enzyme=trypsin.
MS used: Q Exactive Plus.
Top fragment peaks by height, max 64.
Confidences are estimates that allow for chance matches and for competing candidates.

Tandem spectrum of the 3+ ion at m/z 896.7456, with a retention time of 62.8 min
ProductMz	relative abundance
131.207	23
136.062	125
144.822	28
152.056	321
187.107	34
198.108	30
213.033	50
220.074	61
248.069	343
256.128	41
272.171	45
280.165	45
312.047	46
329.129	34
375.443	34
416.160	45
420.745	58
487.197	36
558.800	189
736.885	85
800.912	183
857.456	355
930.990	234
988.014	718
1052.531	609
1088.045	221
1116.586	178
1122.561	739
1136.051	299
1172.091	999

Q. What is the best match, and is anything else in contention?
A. SC(cam)VS(ph)AENFLQIQDFEGLQNRPR - high, 99%

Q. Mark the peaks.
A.
220.074  a2
248.069  b2
272.171  y2
329.129  b3-H2O
416.160  b4-H3PO4
420.745  y7²⁺
487.197  b5-H3PO4
558.800  y9²⁺
736.885  y12²⁺
800.912  y13²⁺
857.456  y14²⁺
930.990  y15²⁺
988.014  y16²⁺
1052.531  y17²⁺
1088.045  y18²⁺
1116.586  y9
1122.561  y19-H3PO4²⁺
1172.091  y20-H3PO4²⁺

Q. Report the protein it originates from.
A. NUAK family SNF1-like kinase 1 (NUAK1, O60285), residues 600 to 621.

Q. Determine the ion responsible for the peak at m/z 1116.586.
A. The ion at m/z 1116.586 is y9, corresponding to the last 9 residues (FEGLQNRPR), charge 1+.

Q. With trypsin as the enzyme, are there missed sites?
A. Missed sites: 0.